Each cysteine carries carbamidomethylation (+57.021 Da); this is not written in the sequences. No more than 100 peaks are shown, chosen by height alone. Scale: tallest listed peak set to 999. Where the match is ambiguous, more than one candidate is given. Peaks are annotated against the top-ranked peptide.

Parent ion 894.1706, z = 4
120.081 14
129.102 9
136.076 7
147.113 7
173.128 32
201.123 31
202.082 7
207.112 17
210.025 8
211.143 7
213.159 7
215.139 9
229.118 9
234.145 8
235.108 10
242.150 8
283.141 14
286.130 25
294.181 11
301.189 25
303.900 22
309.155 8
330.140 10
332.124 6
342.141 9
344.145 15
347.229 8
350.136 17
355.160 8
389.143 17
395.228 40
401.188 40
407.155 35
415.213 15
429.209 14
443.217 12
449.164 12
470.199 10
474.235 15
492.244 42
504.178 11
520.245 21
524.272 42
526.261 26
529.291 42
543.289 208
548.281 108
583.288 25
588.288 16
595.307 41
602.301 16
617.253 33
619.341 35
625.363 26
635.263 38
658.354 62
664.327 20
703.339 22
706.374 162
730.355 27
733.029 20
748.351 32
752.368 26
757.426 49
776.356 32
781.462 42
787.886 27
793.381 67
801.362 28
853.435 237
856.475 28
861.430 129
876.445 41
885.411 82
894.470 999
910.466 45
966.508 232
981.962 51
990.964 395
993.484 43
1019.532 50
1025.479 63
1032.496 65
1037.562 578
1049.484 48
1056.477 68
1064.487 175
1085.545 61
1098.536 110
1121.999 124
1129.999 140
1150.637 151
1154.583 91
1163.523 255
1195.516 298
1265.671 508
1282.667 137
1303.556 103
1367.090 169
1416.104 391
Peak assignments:
120.081  Imm-F
129.102  y1-H2O+
136.076  Imm-Y
147.113  y1+
173.128  a2+
201.123  b2+
242.150  internal IGA
301.189  y3+
330.140  internal GANS
344.145  internal VED
625.363  y6+
706.374  y12++
781.462  y7+
787.886  y13++
861.430  y14++
981.962  y17-H2O++
990.964  y17++
1064.487  y18++
1085.545  b11+
1129.999  y19++
1154.583  y10+
1163.523  y20-CH4SO++
1195.516  y20++
1265.671  y11-NH3+
1282.667  y11+
1367.090  y23++
ID: SLIGANSVVEDVMMM[Oxidation]GSDFYEKEEDRPNLPGK 0.80 or SLIGANSVVEDVMM[Oxidation]MGSDFYEKEEDRPNLPGK 0.10 or SLIGANSVVEDVM[Oxidation]MMGSDFYEKEEDRPNLPGK 0.05
Precursor neutral mass: 3572.653 Da
Looks chimeric with: SFDGIDIALFSAGGSISK (2+), giving y2+ 234.145, b2+ 235.108, y3+ 347.229, b3+ 350.136, b4+ 407.155, y7+ 619.341, b6+ 635.263, b7+ 748.351, y9+ 853.435, y11+ 1037.562, y12+ 1150.637

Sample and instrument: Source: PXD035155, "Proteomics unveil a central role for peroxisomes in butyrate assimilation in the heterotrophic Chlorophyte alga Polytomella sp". Sampled organism(s): Polytomella sp. SAG 198.80. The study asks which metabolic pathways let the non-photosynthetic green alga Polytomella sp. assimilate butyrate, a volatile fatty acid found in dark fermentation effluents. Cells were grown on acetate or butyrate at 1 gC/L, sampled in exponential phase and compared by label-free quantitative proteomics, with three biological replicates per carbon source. Total cell proteins stacked in 12% SDS-PAGE, in-gel trypsin digestion; nanoLC-MS/MS on Ultimate 3000 RSLCnano with C18 column (80 min gradient) and Q Exactive HF; label-free MS1 quantification. Sample details: strain: SAG 198.80; material: cells; medium: HAP medium with acetate (1 gC/L); time: exponential growth phase. Protease used: trypsin. Note that the instrument was Q Exactive HF.